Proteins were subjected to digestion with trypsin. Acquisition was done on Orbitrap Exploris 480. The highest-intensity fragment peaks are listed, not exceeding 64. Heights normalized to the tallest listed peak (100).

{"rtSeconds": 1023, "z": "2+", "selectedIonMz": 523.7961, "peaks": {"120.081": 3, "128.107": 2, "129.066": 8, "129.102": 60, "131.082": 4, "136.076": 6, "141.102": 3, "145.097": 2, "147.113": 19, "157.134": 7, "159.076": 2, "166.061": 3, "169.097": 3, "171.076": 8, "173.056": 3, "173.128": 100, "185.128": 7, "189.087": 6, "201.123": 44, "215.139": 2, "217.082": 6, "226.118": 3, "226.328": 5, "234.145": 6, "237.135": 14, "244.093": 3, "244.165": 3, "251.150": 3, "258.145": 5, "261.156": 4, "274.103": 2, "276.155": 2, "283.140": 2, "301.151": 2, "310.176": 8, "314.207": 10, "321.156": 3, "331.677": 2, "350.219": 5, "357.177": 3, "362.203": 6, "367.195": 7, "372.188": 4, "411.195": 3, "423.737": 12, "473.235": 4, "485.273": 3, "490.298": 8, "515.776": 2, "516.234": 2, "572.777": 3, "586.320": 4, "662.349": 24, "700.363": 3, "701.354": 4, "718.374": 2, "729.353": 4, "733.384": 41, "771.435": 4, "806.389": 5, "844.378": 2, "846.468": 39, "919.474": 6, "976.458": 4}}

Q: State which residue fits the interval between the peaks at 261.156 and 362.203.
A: With a residue mass of 101.048, threonine (T) matches the gap of 101.047.

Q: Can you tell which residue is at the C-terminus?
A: Lysine [K].

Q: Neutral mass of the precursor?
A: A neutral mass of 1045.578 Da follows from (m/z − 1.00728) × 2.

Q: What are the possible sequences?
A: SILAGDKTNK, probability 0.99

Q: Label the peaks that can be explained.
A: y1 +K = 147.11, y2 +N = 261.16, y3 +T = 362.20, y4 +K = 490.30, y6 +GD = 662.35, y6++ = 331.68, y7 +A = 733.38, y7++ = 367.20, y8 +L = 846.47, y8++ = 423.74, b2 +SI = 201.12, b3 +L = 314.21, y1-H2O = 129.10, a2 = 173.13, int. AG = 129.07, int. LA-CO = 157.13, int. GD = 173.06, int. LA = 185.13, int. AGD = 244.09, int. GDK = 301.15, int. LAGD = 357.18, int. AGDK = 372.19

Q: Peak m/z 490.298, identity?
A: The peak at m/z 490.298 is the ion y4, which here means the last 4 residues (KTNK), charge 1+.

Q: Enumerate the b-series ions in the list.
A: b2 and b3.

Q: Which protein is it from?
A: Serine/threonine-protein kinase PAK 1 (Pak1, P35465), residues 57 to 66.

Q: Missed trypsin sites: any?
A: It contains 1, located after K7.